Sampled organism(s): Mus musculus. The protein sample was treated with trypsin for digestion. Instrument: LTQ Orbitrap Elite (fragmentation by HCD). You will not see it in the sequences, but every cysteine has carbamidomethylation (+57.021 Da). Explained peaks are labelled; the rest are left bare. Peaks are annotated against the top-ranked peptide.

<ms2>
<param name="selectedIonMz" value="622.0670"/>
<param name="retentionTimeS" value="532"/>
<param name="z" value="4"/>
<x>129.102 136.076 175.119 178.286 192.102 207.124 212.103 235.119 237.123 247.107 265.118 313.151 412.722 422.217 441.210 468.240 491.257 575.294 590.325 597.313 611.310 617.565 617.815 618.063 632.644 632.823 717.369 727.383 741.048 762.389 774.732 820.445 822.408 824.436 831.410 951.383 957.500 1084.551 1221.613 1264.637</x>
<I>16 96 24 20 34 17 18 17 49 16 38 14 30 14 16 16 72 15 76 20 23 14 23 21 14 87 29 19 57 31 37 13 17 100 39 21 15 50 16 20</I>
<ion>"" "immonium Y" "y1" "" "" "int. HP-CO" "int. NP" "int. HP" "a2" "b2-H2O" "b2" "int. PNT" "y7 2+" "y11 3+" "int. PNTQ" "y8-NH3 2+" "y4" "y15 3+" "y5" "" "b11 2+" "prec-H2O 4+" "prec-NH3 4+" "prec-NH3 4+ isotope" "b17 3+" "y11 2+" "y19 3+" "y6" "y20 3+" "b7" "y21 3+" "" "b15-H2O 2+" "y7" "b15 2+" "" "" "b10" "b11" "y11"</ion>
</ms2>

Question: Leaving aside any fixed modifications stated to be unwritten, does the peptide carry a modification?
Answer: No modification to report.

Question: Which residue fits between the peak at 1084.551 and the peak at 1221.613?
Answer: Gap: 137.062 | Match: histidine (H) | Residue mass: 137.059

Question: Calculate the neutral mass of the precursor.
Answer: 2484.239 Da, obtained as 4 × (m/z − 1.00728).

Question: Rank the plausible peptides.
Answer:
1. YTAGVRNPPQHPNTQPHVSTQR (confidence 99%)

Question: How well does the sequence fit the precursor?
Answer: Calc. m/z 622.0665, error +0.7 ppm.

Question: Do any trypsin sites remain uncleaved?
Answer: The sequence shows 1: after R6.